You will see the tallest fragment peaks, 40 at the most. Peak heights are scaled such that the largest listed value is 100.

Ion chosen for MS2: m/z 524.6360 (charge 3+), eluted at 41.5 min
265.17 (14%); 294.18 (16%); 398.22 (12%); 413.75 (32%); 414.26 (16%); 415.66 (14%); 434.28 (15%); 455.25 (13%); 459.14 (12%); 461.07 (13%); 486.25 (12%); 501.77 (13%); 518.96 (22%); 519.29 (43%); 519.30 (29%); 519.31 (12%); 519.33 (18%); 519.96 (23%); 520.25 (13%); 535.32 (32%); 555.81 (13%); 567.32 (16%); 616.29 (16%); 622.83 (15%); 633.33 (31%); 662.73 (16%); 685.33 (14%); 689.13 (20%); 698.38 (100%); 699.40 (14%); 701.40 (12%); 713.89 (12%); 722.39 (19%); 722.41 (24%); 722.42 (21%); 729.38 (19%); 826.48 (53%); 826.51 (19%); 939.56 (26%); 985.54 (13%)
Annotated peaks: y2 294.18 | y6++ 413.75 | parent-NH3+++ 518.96 | b8++ 519.29 | y4 535.32 | b9-NH3++ 567.32 | b5-NH3 616.29 | b5 633.33 | y5 698.38 | y11-NH3++ 713.89 | y11++ 722.39 | b6-NH3 729.38 | y6 826.48 | y7 939.56
Peptide call: KEFDLLKYIQFK [firm]
Chemical formula: C77H118N16O19; Precursor error: +6.5 ppm; Share of listed intensity explained: 52%; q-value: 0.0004; Protein: Flavin-containing monooxygenase 5 (Fmo5, P97872); Order not shown by the fragments: E2-L5, I9-Q10, F11-K12

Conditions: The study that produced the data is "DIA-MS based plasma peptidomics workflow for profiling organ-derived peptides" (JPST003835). Species of origin: Mus musculus. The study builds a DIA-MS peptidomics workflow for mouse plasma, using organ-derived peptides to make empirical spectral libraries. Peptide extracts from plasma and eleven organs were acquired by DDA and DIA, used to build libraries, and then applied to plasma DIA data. The peptides were analyzed without enzymatic digestion. Mass spectrometer: timsTOF HT.